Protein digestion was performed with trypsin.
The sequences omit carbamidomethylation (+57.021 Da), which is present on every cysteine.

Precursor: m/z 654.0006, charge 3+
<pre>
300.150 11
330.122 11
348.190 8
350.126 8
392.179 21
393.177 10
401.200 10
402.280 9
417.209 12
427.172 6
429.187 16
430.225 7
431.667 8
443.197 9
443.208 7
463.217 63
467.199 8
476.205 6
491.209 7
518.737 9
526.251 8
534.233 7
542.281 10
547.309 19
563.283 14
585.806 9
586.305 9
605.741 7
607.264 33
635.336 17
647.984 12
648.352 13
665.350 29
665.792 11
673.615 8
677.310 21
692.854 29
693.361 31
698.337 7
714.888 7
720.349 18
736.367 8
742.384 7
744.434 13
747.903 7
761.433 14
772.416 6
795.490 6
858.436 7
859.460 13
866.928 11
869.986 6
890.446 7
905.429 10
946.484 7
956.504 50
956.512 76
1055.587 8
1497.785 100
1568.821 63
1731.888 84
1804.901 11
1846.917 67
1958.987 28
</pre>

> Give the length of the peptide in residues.
17 residues in total.

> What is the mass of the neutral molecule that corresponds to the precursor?
The neutral mass is 1958.980 Da, from (m/z − 1.00728) × 3.

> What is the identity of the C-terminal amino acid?
It is arginine (R).

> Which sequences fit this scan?
IDYAIDVDVPDDNIVKR
Confidence in the match: firm, 99%
Other contenders: -

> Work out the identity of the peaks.
y13 1497.785, y15 1731.888, y8 956.512, y16 1846.917, y14 1568.821, b4 463.217, y12++ isotope 693.361, y12++ 692.854, b3 392.179, y11++ 635.336, y6 744.434, y7 859.460, b8 905.429, y10++ isotope 586.305, y3 402.280, y10++ 585.806, internal YAI 348.190, y9 1055.587

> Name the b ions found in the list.
b3, b4 and b8.

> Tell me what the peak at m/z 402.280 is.
The ion at m/z 402.280 is y3, corresponding to the last 3 residues (VKR), charge 1+.

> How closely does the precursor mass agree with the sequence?
The error is -7.6 ppm relative to the theoretical m/z of 654.0056.

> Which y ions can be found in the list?
y3, y6, y7, y8, y9, y10, y11, y12, y13, y14, y15 and y16.